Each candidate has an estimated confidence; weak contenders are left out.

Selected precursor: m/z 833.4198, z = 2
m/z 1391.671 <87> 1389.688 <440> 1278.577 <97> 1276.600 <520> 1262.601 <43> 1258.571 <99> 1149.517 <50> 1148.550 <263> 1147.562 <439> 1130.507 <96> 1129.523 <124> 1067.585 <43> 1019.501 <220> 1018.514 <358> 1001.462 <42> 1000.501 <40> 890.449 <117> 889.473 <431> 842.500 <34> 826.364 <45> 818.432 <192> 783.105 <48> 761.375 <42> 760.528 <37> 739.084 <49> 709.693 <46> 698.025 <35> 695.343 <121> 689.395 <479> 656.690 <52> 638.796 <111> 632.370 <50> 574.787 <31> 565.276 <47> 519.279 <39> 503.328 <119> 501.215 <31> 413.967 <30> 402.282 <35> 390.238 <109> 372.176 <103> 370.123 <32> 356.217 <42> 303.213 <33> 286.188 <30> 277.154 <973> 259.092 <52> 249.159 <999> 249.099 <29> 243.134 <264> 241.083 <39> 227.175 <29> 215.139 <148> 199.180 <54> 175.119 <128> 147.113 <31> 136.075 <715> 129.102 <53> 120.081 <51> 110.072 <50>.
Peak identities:
| m/z | ion |
|---|---|
| 147.113 | y1 +K |
| 303.213 | y2 +R |
| 402.282 | y3 +V |
| 503.328 | y4 +T |
| 632.370 | y5 +E |
| 689.395 | y6 +G |
| 818.432 | y7 +E |
| 889.473 | y8 +A |
| 1018.514 | y9 +E |
| 1147.562 | y10 +E |
| 1276.600 | y11 +E |
| 638.796 | y11²⁺ |
| 1389.688 | y12 +L |
| 695.343 | y12²⁺ |
| 277.154 | b2 +YL |
| 390.238 | b3 +L |
| 519.279 | b4 +E |
| 129.102 | y1-H2O |
| 286.188 | y2-NH3 |
| 1000.501 | y9-H2O |
| 565.276 | y10-H2O²⁺ |
| 249.159 | a2 |
| 199.180 | internal LL-CO |
| 215.139 | internal LE-CO |
| 227.175 | internal LL |
| 241.083 | internal EE-H2O |
| 243.134 | internal LE |
| 259.092 | internal EE |
| 356.217 | internal LLE |
| 372.176 | internal LEE |
| 501.215 | internal LEEE |
| 136.075 | imm. Y |
Sequence: YLLEEEAEGETVRK
Estimated probability: 0.99
Mods: none
Theoretical neutral mass: 1664.8257 Da
Error: -0.4 ppm
Share of listed intensity explained: 78%
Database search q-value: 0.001
Protein match: NACHT, LRR and PYD domains-containing protein 3 (Nlrp3, Q8R4B8)
Taxon: Mus musculus
Observed mass: 1664.825 Da

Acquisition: Species of origin: Mus musculus. Digestion protease: trypsin. These are HCD spectra acquired on Q Exactive HF.